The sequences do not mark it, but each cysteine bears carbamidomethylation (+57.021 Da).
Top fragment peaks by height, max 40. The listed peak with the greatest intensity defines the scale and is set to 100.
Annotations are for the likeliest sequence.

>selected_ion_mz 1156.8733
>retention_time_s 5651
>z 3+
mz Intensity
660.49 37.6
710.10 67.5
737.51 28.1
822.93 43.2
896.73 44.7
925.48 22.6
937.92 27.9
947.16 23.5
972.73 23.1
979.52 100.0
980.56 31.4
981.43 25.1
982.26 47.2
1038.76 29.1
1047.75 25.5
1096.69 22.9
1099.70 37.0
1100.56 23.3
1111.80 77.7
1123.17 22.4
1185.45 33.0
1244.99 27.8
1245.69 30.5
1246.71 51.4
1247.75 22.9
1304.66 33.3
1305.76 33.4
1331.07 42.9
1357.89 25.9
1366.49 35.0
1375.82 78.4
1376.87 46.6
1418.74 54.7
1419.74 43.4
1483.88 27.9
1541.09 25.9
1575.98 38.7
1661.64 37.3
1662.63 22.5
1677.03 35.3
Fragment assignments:
- 737.51: y_6
- 1099.70: y_9 +YQA
- 1246.71: y_10 +F
- 1375.82: y_11 +E
- 1575.98: y_13 +SI
- 1677.03: y_14 +T
- 1245.69: y_21++
- 660.49: b_5
- 979.52: b_8 +GFD
- 1304.66: b_11 +STH
- 1047.75: b_18++
- 1185.45: b_20++ +EF
- 1331.07: b_22++ +YQ
- 1366.49: b_23++ +A
- 1483.88: b_25++ +YA
- 1541.09: b_26++ +N
- 1661.64: b_28++ +LE
- 982.26: b_17-H2O++
- 1038.76: b_18-H2O++
- 1357.89: b_23-H2O++
- 980.56: b_8 isotope
- 1100.56: y_9 isotope
- 1247.75: y_10 isotope
- 1305.76: b_11 isotope
Best match: IFRNEGFDSTHN[Deamidated]PEFTSIEFYQAYANLEK
Posterior probability: 70%
Also possible: IFRN[Deamidated]EGFDSTHNPEFTSIEFYQAYANLEK (prob. 20%)

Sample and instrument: The study's record names Mesomycoplasma hyopneumoniae 232 and Mycoplasma feriruminatoris. Conditions of this sample: strain: 232; material: cells; medium: Hayflick medium without glucose with 0.5% sodium pyruvate; time: 48 h growth. Protease used: trypsin. The spectra come from LTQ Orbitrap Velos, and fragmentation was by CID. Fragment tolerance: 0.5 m/z.